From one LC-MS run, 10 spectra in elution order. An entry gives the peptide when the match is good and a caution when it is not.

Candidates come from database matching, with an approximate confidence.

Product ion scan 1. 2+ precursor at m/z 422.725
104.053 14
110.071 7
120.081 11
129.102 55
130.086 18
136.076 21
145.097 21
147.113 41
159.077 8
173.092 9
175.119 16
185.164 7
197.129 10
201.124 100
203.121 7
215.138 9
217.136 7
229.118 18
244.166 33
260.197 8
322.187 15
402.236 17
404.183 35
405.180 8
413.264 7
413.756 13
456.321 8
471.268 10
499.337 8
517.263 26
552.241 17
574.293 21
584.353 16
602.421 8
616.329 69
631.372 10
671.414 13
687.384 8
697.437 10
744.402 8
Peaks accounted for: 147.113 y1 +K, 244.166 y2 +P, 402.236 y4 +SA, 517.263 y5 +D, 616.329 y6 +V, 229.118 b2 +DI, 129.102 y1-H2O, 130.086 y1-NH3, 201.124 a2, 159.077 internal SA
ID: DIVDSAPK
How sure: firm, 99%
Source protein: Large ribosomal subunit protein bL12 (rplL, F0RA31); Location: 90-97; Precursor neutral mass: 843.435 Da

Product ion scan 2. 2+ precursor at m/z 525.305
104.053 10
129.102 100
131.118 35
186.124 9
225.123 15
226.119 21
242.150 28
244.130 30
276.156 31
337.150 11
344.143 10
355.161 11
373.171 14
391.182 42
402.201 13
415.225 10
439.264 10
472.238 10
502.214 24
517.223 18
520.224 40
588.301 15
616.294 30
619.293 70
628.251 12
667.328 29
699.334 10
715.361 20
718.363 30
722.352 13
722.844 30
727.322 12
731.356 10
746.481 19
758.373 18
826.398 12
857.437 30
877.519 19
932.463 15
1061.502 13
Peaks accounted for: 746.481 y7, 877.519 y8 +M, 439.264 y8++, 129.102 y1-H2O, 104.053 Imm-M
ID: ATMGSTIIKK
How sure: tentative, 60%
Precursor neutral mass: 1048.595 Da

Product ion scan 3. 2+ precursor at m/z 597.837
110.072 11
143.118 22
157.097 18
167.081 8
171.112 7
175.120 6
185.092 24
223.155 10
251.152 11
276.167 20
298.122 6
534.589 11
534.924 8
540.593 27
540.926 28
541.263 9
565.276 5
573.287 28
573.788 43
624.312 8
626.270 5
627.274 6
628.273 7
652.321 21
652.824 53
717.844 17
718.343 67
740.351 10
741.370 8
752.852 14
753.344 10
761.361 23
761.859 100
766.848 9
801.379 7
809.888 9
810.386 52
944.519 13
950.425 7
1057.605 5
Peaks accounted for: 944.519 y8, 1057.605 y9 +L, 251.152 b2 +HL, 223.155 a2, 110.072 Imm-H
ID: HLIVSPHYTK
How sure: tentative, 60%
Precursor neutral mass: 1193.659 Da

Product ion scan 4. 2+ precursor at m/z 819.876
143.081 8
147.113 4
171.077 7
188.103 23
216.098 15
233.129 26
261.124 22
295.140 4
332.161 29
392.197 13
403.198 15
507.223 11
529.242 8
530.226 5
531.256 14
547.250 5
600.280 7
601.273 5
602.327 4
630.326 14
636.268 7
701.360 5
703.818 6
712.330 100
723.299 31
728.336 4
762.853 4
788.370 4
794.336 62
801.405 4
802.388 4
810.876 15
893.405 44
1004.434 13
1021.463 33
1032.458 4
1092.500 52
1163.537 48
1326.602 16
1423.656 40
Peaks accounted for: 147.113 y1 +K, 392.197 y3 +C[+71.0371]A, 507.223 y4 +D, 636.268 y5 +E, 723.299 y6 +S, 794.336 y7 +A, 893.405 y8 +V, 1021.463 y9 +Q, 1092.500 y10 +A, 1163.537 y11 +A, 1326.602 y12 +Y, 1423.656 y13 +P, 712.330 y13++, 762.853 y14++ +T, 216.098 b2 +NT, 547.250 b5 +PYA, 1004.434 y9-NH3, 703.818 y13-NH3++, 295.140 b3-H2O, 529.242 b5-H2O, 530.226 b5-NH3, 600.280 b6-H2O, 728.336 b7-H2O, 188.103 a2, 810.876 p-H2O++, 143.081 internal AA, 233.129 internal PY-CO, 261.124 internal PY, 332.161 internal PYA, 403.198 internal PYAA, 531.256 internal PYAAQ, 630.326 internal PYAAQV
ID: NTPYAAQVASEDC[+71.0371]AK
How sure: good, 90%
Source protein: Small ribosomal subunit protein uS11 (rpsK, F0RF16); Location: 59-73; Precursor neutral mass: 1637.737 Da

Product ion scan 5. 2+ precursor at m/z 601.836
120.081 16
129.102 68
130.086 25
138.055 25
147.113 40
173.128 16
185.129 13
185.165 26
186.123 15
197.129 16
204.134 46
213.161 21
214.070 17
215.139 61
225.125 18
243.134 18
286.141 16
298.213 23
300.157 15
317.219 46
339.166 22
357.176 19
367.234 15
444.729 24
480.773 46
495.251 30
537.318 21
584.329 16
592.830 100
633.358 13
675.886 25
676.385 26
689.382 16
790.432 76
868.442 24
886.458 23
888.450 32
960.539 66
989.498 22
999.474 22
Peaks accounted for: 147.113 y1 +K, 204.134 y2 +G, 317.219 y3 +I, 689.382 y6 +KED, 790.432 y7 +T, 960.539 y9 +GI, 480.773 y9++, 537.318 y10++ +L, 243.134 b2 +EL, 300.157 b3 +G, 886.458 b8, 129.102 y1-H2O, 130.086 y1-NH3, 186.123 y2-H2O, 225.125 b2-H2O, 868.442 b8-H2O, 215.139 a2, 592.830 p-H2O++, 286.141 internal DIG
ID: ELGITKEDIGK
How sure: firm, 99%
Source protein: Isoleucine--tRNA ligase (ileS, F0REU4); Location: 99-109; Precursor neutral mass: 1201.657 Da

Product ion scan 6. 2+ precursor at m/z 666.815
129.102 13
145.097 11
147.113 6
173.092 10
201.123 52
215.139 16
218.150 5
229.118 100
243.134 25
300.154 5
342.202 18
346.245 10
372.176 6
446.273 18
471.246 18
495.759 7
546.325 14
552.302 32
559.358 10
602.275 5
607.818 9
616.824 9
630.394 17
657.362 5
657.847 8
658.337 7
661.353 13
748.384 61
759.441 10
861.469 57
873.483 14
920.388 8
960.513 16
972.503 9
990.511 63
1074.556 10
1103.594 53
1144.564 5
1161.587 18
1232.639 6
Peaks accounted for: 920.388 y7, 229.118 b2 +DI, 300.154 b3 +A, 201.123 a2
ID: DIAIDTYNDHR
How sure: good, 90%
Source protein: 3-phosphoshikimate 1-carboxyvinyltransferase (aroA, F0RDQ4); Location: 356-366; Precursor neutral mass: 1331.615 Da
Probably mixed in: TASNSNEAISALR, charge 2, m/z 667.34; its peaks: 173.092 b2, 446.273 y4, 559.358 y5, 630.394 y6, 759.441 y7, 873.483 y8, 960.513 y9, 1074.556 y10, 1161.587 y11

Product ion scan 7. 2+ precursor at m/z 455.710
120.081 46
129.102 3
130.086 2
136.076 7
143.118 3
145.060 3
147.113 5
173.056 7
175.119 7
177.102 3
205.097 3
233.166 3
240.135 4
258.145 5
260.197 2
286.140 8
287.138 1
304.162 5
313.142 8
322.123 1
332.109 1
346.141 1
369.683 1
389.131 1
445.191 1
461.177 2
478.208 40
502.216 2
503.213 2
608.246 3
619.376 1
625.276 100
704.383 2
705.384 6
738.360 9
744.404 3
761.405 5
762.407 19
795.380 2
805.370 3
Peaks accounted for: 175.119 y1 +R, 304.162 y2 +E, 478.208 y3 +C[+71.0371], 625.276 y4 +F, 313.142 y4++, 738.360 y5 +L, 369.683 y5++, 795.380 y6 +G, 173.056 b2 +DG, 286.140 b3 +L, 287.138 y2-NH3, 461.177 y3-NH3, 608.246 y4-NH3, 145.060 a2, 258.145 a3, 322.123 internal FC[+71.0371], 120.081 Imm-F
ID: DGLFC[+71.0371]ER
How sure: good, 90%
Source protein: DNA-directed RNA polymerase subunit beta' (rpoC, F0RA29); Location: 50-56; Precursor neutral mass: 909.405 Da

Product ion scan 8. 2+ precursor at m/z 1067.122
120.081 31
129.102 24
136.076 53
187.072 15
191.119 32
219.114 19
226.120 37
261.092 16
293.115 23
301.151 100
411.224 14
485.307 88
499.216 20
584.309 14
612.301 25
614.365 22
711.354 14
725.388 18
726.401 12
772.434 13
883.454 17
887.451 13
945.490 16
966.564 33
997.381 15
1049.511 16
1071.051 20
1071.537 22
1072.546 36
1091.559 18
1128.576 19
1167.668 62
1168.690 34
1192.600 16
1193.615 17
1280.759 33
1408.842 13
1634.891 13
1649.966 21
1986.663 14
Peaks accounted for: 485.307 y4, 1167.668 y11, 1280.759 y12 +L, 1408.842 y13 +K, 499.216 b5, 612.301 b6 +I, 725.388 b7 +I, 966.564 b9 +KL, 129.102 y1-H2O, 584.309 a6
ID: SPEANIIKLPNISASIPQLK
How sure: good, 90%
Source protein: Isocitrate dehydrogenase [NADP] (Celly_0015, F0RFA8); Location: 73-92; Precursor neutral mass: 2132.229 Da

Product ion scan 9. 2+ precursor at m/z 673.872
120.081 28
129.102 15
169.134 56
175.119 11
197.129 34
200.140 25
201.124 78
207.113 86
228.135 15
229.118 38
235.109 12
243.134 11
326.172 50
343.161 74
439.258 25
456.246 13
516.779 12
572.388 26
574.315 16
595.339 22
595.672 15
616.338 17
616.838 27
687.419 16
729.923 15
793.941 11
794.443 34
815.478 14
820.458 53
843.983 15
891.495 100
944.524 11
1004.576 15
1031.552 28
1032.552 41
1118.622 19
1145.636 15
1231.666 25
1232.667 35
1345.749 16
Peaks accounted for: 574.315 y5, 820.458 y7 +FV, 891.495 y8 +A, 1004.576 y9 +I, 1118.622 y10 +N, 229.118 b2 +DI, 343.161 b3 +N, 456.246 b4 +I, 129.102 y1-H2O, 200.140 y2-H2O, 201.124 a2, 120.081 Imm-F
ID: DINIAFVNELAK
How sure: good, 90%
Source protein: Nucleotide sugar dehydrogenase (Celly_2638, F0R9W0); Location: 219-230; Precursor neutral mass: 1345.729 Da
Probably mixed in: SFPVEILSLSEQDGVKLR, charge 3, m/z 673.04; its peaks: 175.119 y1, 235.109 b2, 572.388 y5, 687.419 y6, 815.478 y7, 1031.552 y9, 1231.666 y11

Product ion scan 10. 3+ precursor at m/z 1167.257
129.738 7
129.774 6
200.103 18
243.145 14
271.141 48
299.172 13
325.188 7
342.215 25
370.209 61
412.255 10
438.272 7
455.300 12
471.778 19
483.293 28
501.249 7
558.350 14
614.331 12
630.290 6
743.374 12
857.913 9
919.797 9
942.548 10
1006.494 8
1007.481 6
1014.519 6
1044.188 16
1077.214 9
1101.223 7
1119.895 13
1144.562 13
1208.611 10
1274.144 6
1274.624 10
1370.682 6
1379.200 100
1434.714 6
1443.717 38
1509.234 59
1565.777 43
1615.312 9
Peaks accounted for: 558.350 y4, 942.548 y8, 471.778 y8++, 857.913 y15++, 1014.519 y18++ +VLT, 1144.562 y20++ +ME, 1208.611 y21++ +K, 1379.200 y24++ +PIM, 1443.717 y25++ +E, 1509.234 y26++ +M, 1565.777 y27++ +I, 1615.312 y28++ +V, 1119.895 y30+++ +GA, 200.103 b3 +AAG, 271.141 b4 +A, 370.209 b5 +V, 483.293 b6 +I, 614.331 b7 +M, 743.374 b8 +E, 1370.682 y24-NH3++, 1434.714 y25-H2O++, 243.145 a4, 342.215 a5, 455.300 a6, 299.172 internal AGAV
ID: AAGAVIMEPIMKMEVLTPEENMGDIVGDLNRR
How sure: good, 90%
Source protein: Elongation factor G (fusA, F0REZ0); Location: 610-641; Precursor neutral mass: 3498.749 Da

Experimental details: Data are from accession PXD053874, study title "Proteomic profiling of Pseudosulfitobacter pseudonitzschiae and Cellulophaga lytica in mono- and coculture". The study covers Cellulophaga lytica and Pseudosulfitobacter pseudonitzschiae. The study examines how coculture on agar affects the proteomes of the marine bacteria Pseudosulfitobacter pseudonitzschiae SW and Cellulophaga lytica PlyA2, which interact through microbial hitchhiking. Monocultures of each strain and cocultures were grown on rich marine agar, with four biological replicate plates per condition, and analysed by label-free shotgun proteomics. The sample: material: cells from agar colonies; medium: RMAR agar (1.2% agar). Protein digestion was performed with trypsin. Tandem mass spectra were obtained on Orbitrap Exploris 480 by means of HCD fragmentation.